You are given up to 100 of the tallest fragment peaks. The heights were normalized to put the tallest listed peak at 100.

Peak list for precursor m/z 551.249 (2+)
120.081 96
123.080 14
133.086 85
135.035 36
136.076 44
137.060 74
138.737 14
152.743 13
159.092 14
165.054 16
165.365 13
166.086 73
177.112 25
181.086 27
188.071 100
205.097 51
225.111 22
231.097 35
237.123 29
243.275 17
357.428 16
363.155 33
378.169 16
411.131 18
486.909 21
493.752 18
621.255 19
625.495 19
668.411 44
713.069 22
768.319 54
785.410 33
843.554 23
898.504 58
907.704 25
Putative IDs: {"TEFFENPAF": "confident, 99%"}
Formula: C53H68N10O16; Calculated mass: 1100.4815 Da; Matched intensity: 25%; Bonds covered: 5 of 8; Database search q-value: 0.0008; Species: Homo sapiens; Precursor neutral mass: 1100.483 Da
Interpreted peaks: 166.086 [y1] | 237.123 [y2] | 231.097 [b2] | 378.169 [b3] | 768.319 [b6] | 120.081 [F immonium]

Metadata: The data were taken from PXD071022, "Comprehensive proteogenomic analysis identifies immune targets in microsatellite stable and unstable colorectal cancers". Material from Homo sapiens was analysed. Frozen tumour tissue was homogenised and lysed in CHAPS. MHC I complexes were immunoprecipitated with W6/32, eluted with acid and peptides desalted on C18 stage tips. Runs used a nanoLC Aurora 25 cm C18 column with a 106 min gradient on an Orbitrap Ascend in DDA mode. Conditions of this sample: material: primary tumor tissue (sigmoid colon); clinical group: colon adenocarcinoma; extract: HLA class I peptides (W6/32 immunoprecipitation). Enzyme field: none; sample not digested. Instrument of acquisition: Orbitrap Ascend.